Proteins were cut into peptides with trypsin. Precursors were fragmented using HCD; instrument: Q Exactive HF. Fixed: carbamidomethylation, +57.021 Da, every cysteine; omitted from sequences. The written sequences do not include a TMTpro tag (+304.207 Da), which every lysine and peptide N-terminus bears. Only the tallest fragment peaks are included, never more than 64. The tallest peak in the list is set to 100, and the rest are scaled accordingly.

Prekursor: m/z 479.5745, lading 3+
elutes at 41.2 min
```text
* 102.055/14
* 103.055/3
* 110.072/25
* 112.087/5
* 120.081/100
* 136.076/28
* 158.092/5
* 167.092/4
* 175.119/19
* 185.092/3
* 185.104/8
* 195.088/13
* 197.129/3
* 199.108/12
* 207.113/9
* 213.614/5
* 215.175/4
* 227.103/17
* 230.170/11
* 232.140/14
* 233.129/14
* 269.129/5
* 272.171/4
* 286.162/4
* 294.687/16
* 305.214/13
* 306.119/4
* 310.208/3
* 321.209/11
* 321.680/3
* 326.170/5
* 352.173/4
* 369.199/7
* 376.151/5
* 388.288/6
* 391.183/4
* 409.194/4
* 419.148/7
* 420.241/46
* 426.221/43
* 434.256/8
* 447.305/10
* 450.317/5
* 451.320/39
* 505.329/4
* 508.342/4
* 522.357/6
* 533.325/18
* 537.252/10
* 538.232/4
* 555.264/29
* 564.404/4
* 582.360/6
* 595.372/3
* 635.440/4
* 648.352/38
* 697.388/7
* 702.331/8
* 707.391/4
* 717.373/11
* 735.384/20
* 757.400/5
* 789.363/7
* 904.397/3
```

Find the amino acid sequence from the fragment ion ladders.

The precursor appears at m/z 479.5745 with charge 3+; its neutral mass is 1435.702 Da.

With water plus a proton (19.018) as the starting point, the y ladder from the C-terminus reads:
y1 175.119: +156.101 = R
y2 232.140: +57.021 = G
y3 369.199: +137.059 = H
y4 426.221: +57.022 = G
y5 555.264: +129.043 = E
y6 702.331: +147.067 = F
y7 789.363: +87.032 = S
y8 904.397: +115.034 = D
Delta mass, final y ion to intact peptide (MH+): 532.31 = a gap that may be D + L/I, or E + V, or M + P, or N + N, after taking off the terminal +304.21 (this step gives no order)

The b ladder begins at 1.007 (a proton) and is read from the N-terminus:
b1 420.241: +419.234 = D with the terminal +304.21
b2 533.325: +113.084 = L/I
b3 648.352: +115.027 = D
b4 735.384: +87.032 = S

The matched peptide reads DLDSFEGHGR and has a calculated mass of 1435.702 Da. Caveat: nothing in these steps tells L from I.

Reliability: secure
Peak assignments: {"102.055": "Imm-E", "110.072": "Imm-H", "112.087": "Imm-R-NH3", "120.081": "Imm-F", "158.092": "y1-NH3", "167.092": "internal GH-CO", "175.119": "y1", "185.104": "y3++", "195.088": "internal GH", "213.614": "y4++", "232.140": "y2", "269.129": "y5-H2O++", "305.214": "whole tag", "352.173": "y3-NH3", "369.199": "y3", "409.194": "y4-NH3", "420.241": "b1", "426.221": "y4", "505.329": "a2", "533.325": "b2", "537.252": "y5-H2O", "538.232": "y5-NH3", "555.264": "y5", "648.352": "b3", "702.331": "y6", "707.391": "a4", "717.373": "b4-H2O", "735.384": "b4", "789.363": "y7", "904.397": "y8"}